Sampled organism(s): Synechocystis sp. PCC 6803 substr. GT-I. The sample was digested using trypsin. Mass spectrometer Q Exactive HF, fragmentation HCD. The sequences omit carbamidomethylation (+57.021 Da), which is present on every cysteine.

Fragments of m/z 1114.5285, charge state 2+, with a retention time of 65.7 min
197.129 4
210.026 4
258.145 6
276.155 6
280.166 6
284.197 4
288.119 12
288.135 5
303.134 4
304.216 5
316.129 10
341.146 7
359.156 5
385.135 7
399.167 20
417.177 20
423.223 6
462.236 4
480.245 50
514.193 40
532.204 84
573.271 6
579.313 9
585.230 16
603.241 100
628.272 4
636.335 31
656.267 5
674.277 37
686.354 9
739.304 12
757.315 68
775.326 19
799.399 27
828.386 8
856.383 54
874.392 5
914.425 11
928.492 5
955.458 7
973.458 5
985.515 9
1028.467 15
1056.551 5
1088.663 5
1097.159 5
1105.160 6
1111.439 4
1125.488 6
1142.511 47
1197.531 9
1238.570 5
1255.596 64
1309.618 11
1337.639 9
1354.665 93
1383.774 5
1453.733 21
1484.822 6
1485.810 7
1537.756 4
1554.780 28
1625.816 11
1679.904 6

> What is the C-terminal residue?
K = lysine.

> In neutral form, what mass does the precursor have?
Mass (neutral) 2227.042 Da, computed as (m/z − 1.00728) × 2.

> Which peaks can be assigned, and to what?
| m/z | ion |
|---|---|
| 258.145 | y2-H2O |
| 276.155 | y2 |
| 288.119 | int. TDA |
| 288.135 | a3 |
| 316.129 | b3 |
| 359.156 | int. TDAA |
| 399.167 | b4-H2O |
| 417.177 | b4 |
| 423.223 | y3 |
| 462.236 | y4-H2O |
| 480.245 | y4 |
| 514.193 | b5-H2O |
| 532.204 | b5 |
| 579.313 | y5 |
| 585.230 | b6-H2O |
| 603.241 | b6 |
| 636.335 | y6 |
| 656.267 | b7-H2O |
| 674.277 | b7 |
| 757.315 | b8-H2O |
| 775.326 | b8 |
| 799.399 | y7 |
| 856.383 | b9-H2O |
| 874.392 | b9 |
| 914.425 | y8 |
| 955.458 | b10-H2O |
| 973.458 | b10 |
| 1028.467 | y9 |
| 1125.488 | y10-NH3 |
| 1142.511 | y10 |
| 1238.570 | y11-NH3 |
| 1255.596 | y11 |
| 1337.639 | y12-NH3 |
| 1354.665 | y12 |
| 1453.733 | y13 |
| 1537.756 | y14-NH3 |
| 1554.780 | y14 |
| 1625.816 | y15 |

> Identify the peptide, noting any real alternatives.
1. [Gln->pyro-Glu]-QGFTDAATVVINNDYGVGFEK - 0.99